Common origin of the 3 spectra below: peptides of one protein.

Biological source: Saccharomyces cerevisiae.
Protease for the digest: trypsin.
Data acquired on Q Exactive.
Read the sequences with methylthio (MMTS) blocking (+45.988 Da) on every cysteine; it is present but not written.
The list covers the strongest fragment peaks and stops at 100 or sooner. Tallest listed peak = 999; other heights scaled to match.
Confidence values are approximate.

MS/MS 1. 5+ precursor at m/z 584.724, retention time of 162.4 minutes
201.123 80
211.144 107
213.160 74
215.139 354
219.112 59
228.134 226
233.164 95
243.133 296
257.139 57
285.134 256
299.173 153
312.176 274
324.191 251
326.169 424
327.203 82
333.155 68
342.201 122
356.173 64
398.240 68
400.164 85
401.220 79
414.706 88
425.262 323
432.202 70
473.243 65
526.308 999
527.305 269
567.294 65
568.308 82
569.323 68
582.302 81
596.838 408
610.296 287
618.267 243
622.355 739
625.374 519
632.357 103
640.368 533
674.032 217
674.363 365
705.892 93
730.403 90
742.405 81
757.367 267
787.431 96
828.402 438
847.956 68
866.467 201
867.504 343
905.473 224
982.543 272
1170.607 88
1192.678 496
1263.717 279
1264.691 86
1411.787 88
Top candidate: EIVLNAFLPIDFHFAPLDK[GG]VTLHR
Assignment confidence: probable
Assigned peaks: 201.123 int(VT) | 211.144 int(LP) | 213.160 int(IV) | 215.139 a2+ | 219.112 int(AF) | 228.134 int(LN) | 243.133 b2+ | 257.139 int(FH-CO) | 285.134 int(FH) | 299.173 int(LNA) | 312.176 y2+ | 324.191 b3-H2O+ | 326.169 int(PID) | 327.203 int(VLN) | 333.155 int(NAF) | 342.201 b3+ | 356.173 int(HFA) | 398.240 int(VLNA) | 425.262 y3+ | 432.202 int(FHF) | 526.308 y4+ | 568.308 int(PLDK[GG]) | 569.323 b5+ | 596.838 y9++ | 610.296 int(PIDFH) | 622.355 b6-H2O+ | 625.374 y5+ | 632.357 y10++ | 640.368 b6+ | 674.032 y16+++ | 674.363 y16+++ isotope | 705.892 y11++ | 757.367 int(PIDFHF) | 787.431 b7+ | 847.956 y13++ | 867.504 y6+ | 905.473 y14++ | 982.543 y7+ | 1192.678 y9+ | 1263.717 y10+

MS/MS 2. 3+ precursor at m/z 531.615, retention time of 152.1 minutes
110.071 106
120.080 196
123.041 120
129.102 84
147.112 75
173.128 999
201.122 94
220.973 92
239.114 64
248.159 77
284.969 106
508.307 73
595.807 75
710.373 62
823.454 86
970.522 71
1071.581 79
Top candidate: SLSPHTFISDLFTK
Assignment confidence: secure
Assigned peaks: 110.071 H immonium | 120.080 F immonium | 129.102 y1-H2O+ | 147.112 y1+ | 173.128 a2+ | 201.122 b2+ | 239.114 int(HT) | 248.159 y2+ | 508.307 y4+ | 595.807 y10-H2O++ | 710.373 y6+ | 823.454 y7+ | 970.522 y8+ | 1071.581 y9+

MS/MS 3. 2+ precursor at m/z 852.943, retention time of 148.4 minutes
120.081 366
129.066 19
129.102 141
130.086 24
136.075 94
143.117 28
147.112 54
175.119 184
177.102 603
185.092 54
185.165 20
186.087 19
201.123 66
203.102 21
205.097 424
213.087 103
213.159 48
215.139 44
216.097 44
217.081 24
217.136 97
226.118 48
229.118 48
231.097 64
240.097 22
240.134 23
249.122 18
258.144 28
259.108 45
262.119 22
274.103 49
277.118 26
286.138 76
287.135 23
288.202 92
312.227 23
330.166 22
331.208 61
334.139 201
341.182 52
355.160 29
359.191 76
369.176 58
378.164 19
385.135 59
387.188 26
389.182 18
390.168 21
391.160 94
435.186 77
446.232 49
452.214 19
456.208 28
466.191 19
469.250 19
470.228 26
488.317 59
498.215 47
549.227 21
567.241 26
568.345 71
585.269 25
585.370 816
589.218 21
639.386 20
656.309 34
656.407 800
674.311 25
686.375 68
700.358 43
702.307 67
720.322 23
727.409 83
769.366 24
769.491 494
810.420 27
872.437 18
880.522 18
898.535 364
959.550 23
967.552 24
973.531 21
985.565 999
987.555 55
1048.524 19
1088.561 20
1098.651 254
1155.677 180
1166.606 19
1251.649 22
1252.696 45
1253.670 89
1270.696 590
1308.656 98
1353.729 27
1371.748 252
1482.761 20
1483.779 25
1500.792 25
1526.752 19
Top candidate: GFETN[Deamidated]GLSEIAPSILR
Assignment confidence: secure
Assigned peaks: 120.081 F immonium | 175.119 y1+ | 177.102 a2+ | 185.092 int(PS) | 201.123 int(LS) | 203.102 int(ET-CO) | 205.097 b2+ | 213.087 int(ET-H2O) | 217.081 int(TN[Deamidated]) | 231.097 int(ET) | 240.134 int(GLS-H2O) | 249.122 int(FE-CO) | 258.144 int(GLS) | 259.108 int(FE-H2O) | 274.103 int(TN[Deamidated]G) | 277.118 int(FE) | 286.138 int(N[Deamidated]GL) | 288.202 y2+ | 330.166 int(LSE) | 334.139 b3+ | 378.164 int(FET) | 387.188 int(TN[Deamidated]GL) | 435.186 b4+ | 488.317 y4+ | 568.345 y5-NH3+ | 585.370 y5+ | 589.218 b6-H2O+ | 639.386 y6-NH3+ | 656.407 y6+ | 686.375 y13++ | 702.307 b7-H2O+ | 720.322 b7+ | 769.491 y7+ | 880.522 y8-H2O+ | 898.535 y8+ | 967.552 y9-H2O+ | 985.565 y9+ | 1098.651 y10+ | 1155.677 y11+ | 1252.696 y12-H2O+ | 1253.670 y12-NH3+ | 1270.696 y12+ | 1353.729 y13-H2O+ | 1371.748 y13+ | 1500.792 y14+

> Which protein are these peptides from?
Arrestin-related trafficking adapter 6 (ALY1, P36117).

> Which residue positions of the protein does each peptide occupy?
GFETNGLSEIAPSILR (51-66), SLSPHTFISDLFTK (229-242), EIVLNAFLPIDFHFAPLDKVTLHR (361-384).

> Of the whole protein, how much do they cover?
6% coverage, from 54 of 915 residues.